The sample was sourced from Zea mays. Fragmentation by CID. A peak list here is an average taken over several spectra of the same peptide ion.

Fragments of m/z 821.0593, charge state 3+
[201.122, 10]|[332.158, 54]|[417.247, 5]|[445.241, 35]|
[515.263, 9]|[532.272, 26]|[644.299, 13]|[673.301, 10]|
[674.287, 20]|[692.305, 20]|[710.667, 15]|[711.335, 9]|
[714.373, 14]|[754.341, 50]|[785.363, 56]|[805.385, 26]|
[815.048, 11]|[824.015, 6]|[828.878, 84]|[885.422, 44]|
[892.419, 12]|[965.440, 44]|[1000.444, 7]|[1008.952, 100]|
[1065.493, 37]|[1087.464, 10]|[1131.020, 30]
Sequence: TVMISC(+57.02)ISPNAGSC(+57.02)EHTLNTLR (0.90)
Formula: C100H169N31O35S3
Matched intensity: 94%
Backbone bonds with an ion: 9 of 21
Order not fixed by the main ion series: T1-V2, P9-A11, G12-T20, L21-R22
Ions assigned:
m/z 201.12: b2+
m/z 332.16: b3+
m/z 417.25: a4+
m/z 445.24: b4+
m/z 532.27: b5+
m/z 644.30: y11++
m/z 674.29: b6-H2O+
m/z 692.31: b6+
m/z 710.67: y19+++
m/z 754.34: y20+++
m/z 785.36: y14++
m/z 805.39: b7+
m/z 815.05: precursor-H2O+++
m/z 828.88: y15++
m/z 885.42: y16++
m/z 892.42: b8+
m/z 965.44: y17++
m/z 1000.44: y18-NH3++
m/z 1008.95: y18++
m/z 1065.49: y19++
m/z 1087.46: b20++
m/z 1131.02: y20++